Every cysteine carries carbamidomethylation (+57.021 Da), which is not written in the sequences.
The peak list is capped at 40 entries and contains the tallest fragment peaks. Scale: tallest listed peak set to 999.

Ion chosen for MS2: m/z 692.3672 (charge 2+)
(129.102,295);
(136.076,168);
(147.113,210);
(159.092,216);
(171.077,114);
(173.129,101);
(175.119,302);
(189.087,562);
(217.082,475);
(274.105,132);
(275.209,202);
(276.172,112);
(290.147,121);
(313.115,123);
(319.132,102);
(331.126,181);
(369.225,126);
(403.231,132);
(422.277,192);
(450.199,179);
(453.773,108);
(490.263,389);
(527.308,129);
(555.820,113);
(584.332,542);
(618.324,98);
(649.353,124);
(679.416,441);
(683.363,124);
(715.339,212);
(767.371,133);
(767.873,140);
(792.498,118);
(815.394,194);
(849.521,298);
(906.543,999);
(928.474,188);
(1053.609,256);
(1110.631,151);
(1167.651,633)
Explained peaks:
y1-H2O 129.102
y1 147.113
a2 189.087
b2 217.082
b3 274.105
y2 275.209
internal FK 276.172
b4-H2O 313.115
b4 331.126
y3 422.277
y9²⁺ 453.773
y10²⁺ 527.308
y11²⁺ 555.820
y12²⁺ 584.332
y6 679.416
precursor-H2O²⁺ 683.363
y7 792.498
y8 849.521
y9 906.543
y10 1053.609
y11 1110.631
y12 1167.651
Candidates, best first:
  SEGGFGGLGSLFKK [99%]
Chemical formula: C63H98N16O19
Calculated monoisotopic mass: 1382.7194 Da
Precursor mass error: +0.3 ppm
Cleavages seen: 10 of 13
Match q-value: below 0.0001
Observed mass: 1382.720 Da

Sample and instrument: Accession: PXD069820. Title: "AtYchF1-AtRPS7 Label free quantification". The sample under study is from Arabidopsis thaliana. Label-free proteomics of Arabidopsis seedlings overexpressing AtYchF1 or AtRPS7 in their respective knockdown mutant backgrounds. Lines expressing interaction-deficient mutant forms are included to assess the functional significance of the YchF1–RPS7 interaction, with Columbia wild type as a control. Protease used: trypsin. Spectra from Orbitrap Fusion Lumos, fragmentation method HCD.